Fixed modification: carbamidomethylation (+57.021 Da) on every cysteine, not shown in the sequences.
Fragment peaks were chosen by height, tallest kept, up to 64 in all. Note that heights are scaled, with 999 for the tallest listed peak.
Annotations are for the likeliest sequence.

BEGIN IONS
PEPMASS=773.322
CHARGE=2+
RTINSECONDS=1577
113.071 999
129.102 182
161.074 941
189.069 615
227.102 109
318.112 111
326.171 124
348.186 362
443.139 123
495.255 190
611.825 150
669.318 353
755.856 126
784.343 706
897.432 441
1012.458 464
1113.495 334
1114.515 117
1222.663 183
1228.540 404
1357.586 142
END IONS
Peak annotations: 348.186 is y3 +SNK, 495.255 is y4 +F, 669.318 is y6 +SS, 784.343 is y7 +D, 897.432 is y8 +L, 1012.458 is y9 +D, 1113.495 is y10 +T, 1228.540 is y11 +D, 1357.586 is y12 +E, 189.069 is b2 +GM, 318.112 is b3 +E, 129.102 is y1-H2O, 161.074 is a2
Assignment: GMEDTDLDSSFSNK, probability 99%
Modifications: none; Bond coverage: 9 of 13; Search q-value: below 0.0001; Protein's organism: Nezara viridula

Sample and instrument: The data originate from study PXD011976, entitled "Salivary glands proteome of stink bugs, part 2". Organism(s): Nezara viridula. Salivary gland proteomes of two phytophagous stink bugs, the invasive brown marmorated stink bug and the native southern green stink bug, were characterised by LC-MS/MS to compare salivary protein functions relevant to plant-insect interactions. This part of the dataset holds the southern green stink bug sample. Recorded for this sample: material: salivary glands; sex and stage: mature female; extract: soluble protein extract, trypsin digest. Digestion: trypsin. Acquired on Q Exactive Plus.